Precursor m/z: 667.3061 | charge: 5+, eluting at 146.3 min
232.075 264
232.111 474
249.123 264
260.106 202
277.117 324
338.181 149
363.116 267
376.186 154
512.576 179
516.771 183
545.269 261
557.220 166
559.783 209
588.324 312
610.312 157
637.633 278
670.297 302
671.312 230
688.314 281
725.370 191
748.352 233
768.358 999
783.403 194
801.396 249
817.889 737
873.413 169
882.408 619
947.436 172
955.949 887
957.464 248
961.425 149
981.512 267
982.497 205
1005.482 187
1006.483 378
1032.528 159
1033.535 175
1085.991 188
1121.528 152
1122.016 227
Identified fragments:
* 768.36 = y13++
* 955.95 = y16++
* 817.89 = y14++
* 882.41 = y15++
* 232.11 = internal-C(+57.02)V-CO
* 277.12 = internal-FE
* 588.32 = y4
* 670.30 = b6-H2O
* 688.31 = b6
* 637.63 = y16+++
* 363.12 = internal-C(+57.02)MA
* 249.12 = internal-FE-CO
* 232.08 = internal-AC(+57.02)
* 801.40 = b7
* 559.78 = y9++
* 260.11 = internal-C(+57.02)V
* 1005.48 = y17++
* 512.58 = y13+++
* 947.44 = y16-NH3++
* 873.41 = y15-H2O++
* 557.22 = b5-H2O
* 376.19 = internal-VFE
* 961.43 = b8
* 338.18 = y2
Proposed peptide: DTQETLLC(+57.02)MAC(+57.02)VFEVSNSEHGAQHHIYR - high, 90%
Calculated mass: 3331.4809 Da
Error: +4.0 ppm
Backbone bonds with an ion: 11 of 27
Protein match: Transcriptional enhancer factor TEF-1 (TEAD1, P28347)
Location: 395-422
Protein's organism: Homo sapiens
Observed mass: 3331.494 Da

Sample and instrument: Organism: Homo sapiens. Sample details: strain: LoVo. The sample was digested using trypsin. Acquired with HCD fragmentation.